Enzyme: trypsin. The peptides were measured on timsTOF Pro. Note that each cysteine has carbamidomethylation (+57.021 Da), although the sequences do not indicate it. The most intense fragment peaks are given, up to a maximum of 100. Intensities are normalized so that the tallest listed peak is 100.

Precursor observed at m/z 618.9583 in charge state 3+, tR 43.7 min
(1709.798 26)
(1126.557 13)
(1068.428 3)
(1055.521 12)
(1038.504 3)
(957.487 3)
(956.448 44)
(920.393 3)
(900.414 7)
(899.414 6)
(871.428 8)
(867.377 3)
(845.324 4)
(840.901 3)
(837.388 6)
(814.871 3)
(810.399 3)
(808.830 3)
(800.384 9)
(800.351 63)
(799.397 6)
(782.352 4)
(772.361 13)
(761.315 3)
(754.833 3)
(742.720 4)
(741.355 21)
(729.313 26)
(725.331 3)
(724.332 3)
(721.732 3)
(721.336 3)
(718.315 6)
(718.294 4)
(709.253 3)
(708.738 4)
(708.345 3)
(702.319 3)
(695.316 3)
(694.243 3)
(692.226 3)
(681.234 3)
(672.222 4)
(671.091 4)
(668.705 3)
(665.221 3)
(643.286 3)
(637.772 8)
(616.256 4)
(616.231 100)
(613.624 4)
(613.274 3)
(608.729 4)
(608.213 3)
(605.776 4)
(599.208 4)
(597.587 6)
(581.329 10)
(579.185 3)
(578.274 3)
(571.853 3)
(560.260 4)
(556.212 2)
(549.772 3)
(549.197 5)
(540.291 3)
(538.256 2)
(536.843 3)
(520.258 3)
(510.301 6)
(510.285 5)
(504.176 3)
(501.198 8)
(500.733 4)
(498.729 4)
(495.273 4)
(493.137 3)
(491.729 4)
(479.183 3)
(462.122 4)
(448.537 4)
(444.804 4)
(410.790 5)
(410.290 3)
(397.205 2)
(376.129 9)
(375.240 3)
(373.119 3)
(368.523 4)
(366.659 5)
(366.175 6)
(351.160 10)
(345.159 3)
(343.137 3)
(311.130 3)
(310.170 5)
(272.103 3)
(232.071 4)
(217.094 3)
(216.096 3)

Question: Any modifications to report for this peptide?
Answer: No reportable modification.

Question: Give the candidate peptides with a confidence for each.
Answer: DRDNDIAVTNCALSYK
Estimated probability: 0.99
Other candidates: none

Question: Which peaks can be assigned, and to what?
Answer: 216.096 [internal-TN] | 232.071 [internal-CA] | 310.170 [y2] | 345.159 [internal-CAL] | 376.129 [internal-TNC] | 397.205 [y3] | 491.729 [b9-18(2+)] | 500.733 [b9(2+)] | 501.198 [b4] | 510.285 [y4] | 581.329 [y5] | 599.208 [b5-17] | 613.274 [precursor-17(3+)] | 616.231 [b5] | 637.772 [b11(2+)] | 721.336 [b13-17(2+)] | 724.332 [y6-17] | 729.313 [b6] | 741.355 [y6] | 782.352 [b7-18] | 800.351 [b7] | 837.388 [y7-18] | 871.428 [a8] | 899.414 [b8] | 900.414 [b8 iso1] | 956.448 [y8] | 1038.504 [y9-17] | 1055.521 [y9] | 1126.557 [y10]

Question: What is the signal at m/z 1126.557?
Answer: Peak m/z 1126.557 -> y10: the last 10 residues (AVTNCALSYK), charge 1+.

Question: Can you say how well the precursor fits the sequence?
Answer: Computed m/z 618.9599, giving -2.5 ppm error.

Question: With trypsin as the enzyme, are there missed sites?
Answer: Missed sites: 1, after R2.